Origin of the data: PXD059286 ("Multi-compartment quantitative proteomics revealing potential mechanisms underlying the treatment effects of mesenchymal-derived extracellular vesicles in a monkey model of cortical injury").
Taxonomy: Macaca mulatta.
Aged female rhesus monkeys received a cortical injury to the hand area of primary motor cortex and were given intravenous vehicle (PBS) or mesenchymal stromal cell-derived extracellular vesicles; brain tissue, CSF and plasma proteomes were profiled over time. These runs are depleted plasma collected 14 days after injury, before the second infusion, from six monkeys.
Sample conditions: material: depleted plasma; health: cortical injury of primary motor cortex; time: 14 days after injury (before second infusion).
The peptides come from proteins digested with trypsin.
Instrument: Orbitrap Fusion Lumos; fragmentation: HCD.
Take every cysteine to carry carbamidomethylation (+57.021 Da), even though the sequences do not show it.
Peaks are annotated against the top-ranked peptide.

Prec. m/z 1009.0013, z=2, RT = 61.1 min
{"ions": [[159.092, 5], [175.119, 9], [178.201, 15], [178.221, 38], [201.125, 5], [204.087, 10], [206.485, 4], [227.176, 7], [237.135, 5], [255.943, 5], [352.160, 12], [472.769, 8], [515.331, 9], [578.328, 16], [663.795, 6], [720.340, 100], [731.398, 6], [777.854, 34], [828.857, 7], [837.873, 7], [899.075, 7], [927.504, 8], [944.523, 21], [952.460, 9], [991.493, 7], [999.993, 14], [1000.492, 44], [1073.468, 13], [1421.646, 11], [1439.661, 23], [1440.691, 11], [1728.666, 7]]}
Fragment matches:
ion	m/z
y4	515.331
y6 +SE	731.398
y8 +GR	944.523
y8++	472.769
y12	1439.661
y12++	720.340
y13++ +N[Deamidated]	777.854
y16++ +IVH	952.460
b2 +LI	227.176
b5 +VHN[Deamidated]	578.328
b9	1073.468
y8-NH3	927.504
y12-H2O	1421.646
y14-NH3++	837.873
p-H2O++	999.993
p-NH3++	1000.492
internal VH	237.135
internal VHN[Deamidated]	352.160
Suggested sequence: LIVHN[Deamidated]GYCDGRSERNLL
Probability correct: 90%
Mods: deamidation on N5
Molecular formula: C85H137N27O28S
Error: +1.7 ppm
Matched intensity: 72%
Bonds covered: 7 of 16
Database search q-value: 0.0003
Order not shown by the fragments: V3-H4, G6-D9, G10-R11, S12-E13, R14-L17